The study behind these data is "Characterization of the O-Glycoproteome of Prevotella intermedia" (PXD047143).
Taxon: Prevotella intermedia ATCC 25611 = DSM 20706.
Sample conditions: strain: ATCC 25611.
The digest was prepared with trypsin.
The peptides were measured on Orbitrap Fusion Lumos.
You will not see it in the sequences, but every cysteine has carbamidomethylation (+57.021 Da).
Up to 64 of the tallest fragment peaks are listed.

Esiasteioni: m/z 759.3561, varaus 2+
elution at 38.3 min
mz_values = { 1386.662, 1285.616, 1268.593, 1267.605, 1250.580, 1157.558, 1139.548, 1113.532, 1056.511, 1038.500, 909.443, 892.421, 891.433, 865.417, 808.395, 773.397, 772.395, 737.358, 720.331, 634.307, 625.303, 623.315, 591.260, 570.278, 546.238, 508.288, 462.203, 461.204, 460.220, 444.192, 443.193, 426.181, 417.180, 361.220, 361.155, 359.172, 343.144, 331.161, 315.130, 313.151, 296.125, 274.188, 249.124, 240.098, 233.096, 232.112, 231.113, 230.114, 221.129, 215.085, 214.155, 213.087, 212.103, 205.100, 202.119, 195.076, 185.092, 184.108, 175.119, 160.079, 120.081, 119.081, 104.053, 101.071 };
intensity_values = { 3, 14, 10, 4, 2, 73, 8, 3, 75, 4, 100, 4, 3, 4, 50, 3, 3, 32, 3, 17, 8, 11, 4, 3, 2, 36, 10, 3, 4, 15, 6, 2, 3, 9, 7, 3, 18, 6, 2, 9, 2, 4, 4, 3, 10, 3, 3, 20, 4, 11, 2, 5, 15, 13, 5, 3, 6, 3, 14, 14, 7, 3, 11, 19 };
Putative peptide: MTQTFTANDFSVR
How sure: firm
Modified residues: none | Chemical formula: C65H100N18O22S | Calculated mass: 1516.6980 Da | Precursor mass error: -0.3 ppm | Matched intensity: 88% | Cleavages seen: 12 of 12 | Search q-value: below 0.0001 | Order not shown by the fragments: none
Peak identities: 175.119 y1, 274.188 y2, 361.220 y3, 508.288 y4, 623.315 y5, 737.358 y6, 808.395 y7, 909.443 y8, 1056.511 y9, 1157.558 y10, 1285.616 y11, 1386.662 y12, 233.096 b2, 361.155 b3, 462.203 b4, 720.331 y6-NH3, 891.433 y8-H2O, 892.421 y8-NH3, 1038.500 y9-H2O, 1139.548 y10-H2O, 570.278 y10-H2O 2+, 1267.605 y11-H2O, 1268.593 y11-NH3, 634.307 y11-H2O 2+, 215.085 b2-H2O, 343.144 b3-H2O, 444.192 b4-H2O, 591.260 b5-H2O, 205.100 a2, 202.119 TQ-CO internal, 212.103 TQ-H2O internal, 221.129 TF-CO internal, 230.114 TQ internal, 231.113 TF-H2O internal, 249.124 TF internal, 313.151 TQT-H2O internal, 331.161 TQT internal, 101.071 Imm-Q, 104.053 Imm-M, 120.081 Imm-F